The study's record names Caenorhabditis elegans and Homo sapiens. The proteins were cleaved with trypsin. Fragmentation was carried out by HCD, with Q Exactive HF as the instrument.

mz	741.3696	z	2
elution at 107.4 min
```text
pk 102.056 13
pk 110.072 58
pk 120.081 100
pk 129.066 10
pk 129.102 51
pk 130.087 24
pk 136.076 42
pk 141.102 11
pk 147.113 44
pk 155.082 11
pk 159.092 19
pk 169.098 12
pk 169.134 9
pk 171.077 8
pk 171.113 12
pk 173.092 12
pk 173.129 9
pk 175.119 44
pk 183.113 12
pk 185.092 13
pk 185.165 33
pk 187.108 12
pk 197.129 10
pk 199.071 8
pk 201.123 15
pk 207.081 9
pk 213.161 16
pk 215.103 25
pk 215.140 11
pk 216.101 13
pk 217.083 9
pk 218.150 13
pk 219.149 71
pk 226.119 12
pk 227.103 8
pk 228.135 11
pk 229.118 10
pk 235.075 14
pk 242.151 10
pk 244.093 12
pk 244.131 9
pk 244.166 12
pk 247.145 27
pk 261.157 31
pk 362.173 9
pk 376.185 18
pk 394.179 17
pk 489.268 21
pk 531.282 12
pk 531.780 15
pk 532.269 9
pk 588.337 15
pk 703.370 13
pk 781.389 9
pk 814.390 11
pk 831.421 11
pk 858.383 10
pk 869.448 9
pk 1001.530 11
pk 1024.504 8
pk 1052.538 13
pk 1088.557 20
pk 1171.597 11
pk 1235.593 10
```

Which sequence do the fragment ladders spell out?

The precursor sits at m/z 741.3696 with charge 2+, so the neutral mass is 1480.725 Da.

y-ion series, C-terminus onward, starting at 19.018 (water plus a proton):
y1 147.113: +128.095 = K
y2 261.157: +114.044 = N
y3 376.185: +115.028 = D
y4 489.268: +113.083 = L/I
y5 588.337: +99.069 = V
y6 703.370: +115.033 = D
y7 831.421: +128.051 = Q
y9 1001.530: +170.109 = maybe A + V, or G + L/I; order not shown
y10 1088.557: +87.027 = S
y11 1235.593: +147.036 = M(+15.99)
What is left from the last y ion to MH+: 246.14 = maybe F + V; order not shown

For the b series, read from the N-terminus and start from a proton (1.007):
b2 247.145: +246.138 = maybe F + V; order not shown
b3 394.179: +147.034 = M(+15.99)

Combined: <246.138>M[Oxidation]S<170.109>QDVLDNK. These steps give only the mass of each gap. Each L may be isoleucine.

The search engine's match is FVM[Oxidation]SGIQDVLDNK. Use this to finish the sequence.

246.138 = FV (calculated 246.137)
170.109 = GI (calculated 170.106)
Whole peptide: calculated 1480.723 Da, measured 1480.725.

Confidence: 0.99
Annotated peaks:
147.113  y1 +K
261.157  y2 +N
376.185  y3 +D
489.268  y4 +L
588.337  y5 +V
703.370  y6 +D
831.421  y7 +Q
1001.530  y9 +GI
1088.557  y10 +S
1235.593  y11 +M[Oxidation]
247.145  b2 +FV
394.179  b3 +M[Oxidation]
129.102  y1-H2O
130.087  y1-NH3
244.131  y2-NH3
814.390  y7-NH3
1171.597  y11-CH4SO
219.149  a2
120.081  immonium F